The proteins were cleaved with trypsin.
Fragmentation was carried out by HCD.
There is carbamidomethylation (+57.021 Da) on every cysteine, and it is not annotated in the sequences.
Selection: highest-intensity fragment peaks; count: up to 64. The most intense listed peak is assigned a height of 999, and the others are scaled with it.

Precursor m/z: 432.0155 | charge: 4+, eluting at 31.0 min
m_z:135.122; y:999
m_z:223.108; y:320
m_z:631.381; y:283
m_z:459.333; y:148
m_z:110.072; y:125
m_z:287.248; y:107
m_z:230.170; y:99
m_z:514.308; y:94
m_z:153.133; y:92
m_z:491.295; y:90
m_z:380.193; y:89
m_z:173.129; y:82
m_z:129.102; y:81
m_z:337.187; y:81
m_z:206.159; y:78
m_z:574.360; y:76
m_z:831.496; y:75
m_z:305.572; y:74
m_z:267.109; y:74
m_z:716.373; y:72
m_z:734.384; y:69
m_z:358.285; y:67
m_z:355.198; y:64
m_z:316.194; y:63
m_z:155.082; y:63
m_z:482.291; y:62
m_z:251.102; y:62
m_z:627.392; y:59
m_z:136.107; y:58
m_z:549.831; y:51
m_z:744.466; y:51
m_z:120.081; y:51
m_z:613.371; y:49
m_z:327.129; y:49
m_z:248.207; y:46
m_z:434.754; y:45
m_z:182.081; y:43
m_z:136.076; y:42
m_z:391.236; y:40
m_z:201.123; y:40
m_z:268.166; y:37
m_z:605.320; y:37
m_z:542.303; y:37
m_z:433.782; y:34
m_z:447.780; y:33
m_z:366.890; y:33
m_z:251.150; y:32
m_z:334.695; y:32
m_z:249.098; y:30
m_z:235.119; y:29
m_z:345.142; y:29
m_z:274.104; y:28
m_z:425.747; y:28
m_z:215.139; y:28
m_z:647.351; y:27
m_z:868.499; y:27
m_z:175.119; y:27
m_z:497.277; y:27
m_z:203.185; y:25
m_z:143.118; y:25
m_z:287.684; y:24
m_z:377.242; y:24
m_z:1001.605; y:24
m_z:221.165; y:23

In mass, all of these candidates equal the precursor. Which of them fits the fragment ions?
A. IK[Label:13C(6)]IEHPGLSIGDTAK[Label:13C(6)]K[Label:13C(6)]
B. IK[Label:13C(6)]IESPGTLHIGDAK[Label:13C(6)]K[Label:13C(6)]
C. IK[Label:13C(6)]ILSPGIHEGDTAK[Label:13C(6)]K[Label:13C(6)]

Selected: A, IK[Label:13C(6)]IEHPGLSIGDTAK[Label:13C(6)]K[Label:13C(6)].

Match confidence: confident
Fragment assignments:
  153.13 y1
  287.25 y2
  358.29 y3
  459.33 y4
  230.17 y4^2+
  574.36 y5
  287.68 y5^2+
  631.38 y6
  316.19 y6^2+
  744.47 y7
  831.50 y8
  1001.61 y10
  549.83 y11^2+
  366.89 y11^3+
  248.21 b2
  627.39 b5
  391.24 b7^2+
  447.78 b8^2+
  491.30 b9^2+
  135.12 y1-18
  136.11 y1-17
  221.17 y4-18^2+
  613.37 y6-18
  482.29 b9-18^2+
  268.17 int. PGL
  274.10 int. GDT
  345.14 int. GDTA
  355.20 int. PGLS
  380.19 int. IEH
  514.31 int. K[Label:13C(6)]IEH
  110.07 imm. H